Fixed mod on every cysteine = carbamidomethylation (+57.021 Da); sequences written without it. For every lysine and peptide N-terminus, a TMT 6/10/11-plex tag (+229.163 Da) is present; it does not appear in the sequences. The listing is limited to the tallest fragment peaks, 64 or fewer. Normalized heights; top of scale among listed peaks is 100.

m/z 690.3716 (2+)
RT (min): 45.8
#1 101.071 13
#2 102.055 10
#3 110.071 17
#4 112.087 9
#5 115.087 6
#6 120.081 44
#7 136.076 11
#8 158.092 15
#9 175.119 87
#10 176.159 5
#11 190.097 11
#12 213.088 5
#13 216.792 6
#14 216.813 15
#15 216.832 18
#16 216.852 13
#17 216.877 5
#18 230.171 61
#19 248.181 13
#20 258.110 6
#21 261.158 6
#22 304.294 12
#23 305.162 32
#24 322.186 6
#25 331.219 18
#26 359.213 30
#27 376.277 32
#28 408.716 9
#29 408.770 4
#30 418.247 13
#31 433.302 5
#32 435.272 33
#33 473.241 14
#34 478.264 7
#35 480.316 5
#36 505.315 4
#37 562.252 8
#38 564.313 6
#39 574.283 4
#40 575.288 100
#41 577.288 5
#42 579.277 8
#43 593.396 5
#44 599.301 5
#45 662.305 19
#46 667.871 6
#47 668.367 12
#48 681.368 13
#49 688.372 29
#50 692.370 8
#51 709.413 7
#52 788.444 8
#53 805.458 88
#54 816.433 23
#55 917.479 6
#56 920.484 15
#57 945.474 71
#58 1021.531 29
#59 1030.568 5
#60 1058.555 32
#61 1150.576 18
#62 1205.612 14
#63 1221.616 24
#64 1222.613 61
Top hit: ETDLQELFR [0.99]
Elemental formula: C58[13C]4H99N14[15N]O20
Theoretical neutral mass: 1378.7295 Da
Precursor error: -0.6 ppm
Explained intensity: 66%
Backbone bonds with an ion: 8 of 8
Explained peaks: 575.29: b_3 | 805.46: y_6 | 175.12: y_1 | 945.47: b_6 | 230.17: intact tag | 120.08: imm F | 435.27: y_3 | 305.16: y_2-NH3 | 1058.56: b_7 | 359.21: b_1 | 688.37: b_4 | 1021.53: y_8 | 816.43: b_5 | 331.22: a_1 | 158.09: y_1-NH3 | 920.48: y_7 | 101.07: imm Q | 681.37: precursor-H2O^2 | 418.25: y_3-NH3 | 102.06: imm E | 112.09: imm R-NH3 | 692.37: y_5 | 258.11: int. QE | 917.48: a_6 | 564.31: y_4 | 261.16: int. LF | 322.19: y_2 | 1030.57: a_7

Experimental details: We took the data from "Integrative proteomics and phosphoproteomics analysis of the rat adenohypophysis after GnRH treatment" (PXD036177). Species of origin: Rattus norvegicus. Proteins were digested with trypsin. Spectra were recorded on Q Exactive HF using HCD fragmentation.